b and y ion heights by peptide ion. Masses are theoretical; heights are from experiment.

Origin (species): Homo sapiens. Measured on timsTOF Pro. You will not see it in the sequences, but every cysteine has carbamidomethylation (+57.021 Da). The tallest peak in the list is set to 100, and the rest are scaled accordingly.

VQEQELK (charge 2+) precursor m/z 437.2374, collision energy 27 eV
228.134 27 b2
260.197 38 y2
389.239 28 y3
517.298 40 y4
614.278 28 b5
646.341 100 y5
774.399 88 y6

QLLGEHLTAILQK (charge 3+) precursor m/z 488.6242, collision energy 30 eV
275.171 67 y2
555.319 100 y10^2
572.377 68 y5
673.424 69 y6
786.508 64 y7
963.526 49 b9
1109.631 36 y10

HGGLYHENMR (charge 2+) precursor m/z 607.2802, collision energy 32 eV
365.193 47 b4
528.257 86 b5
549.245 72 y4
686.304 100 y5
794.358 83 b7
849.367 95 y6
1019.473 79 y8
1076.494 93 y9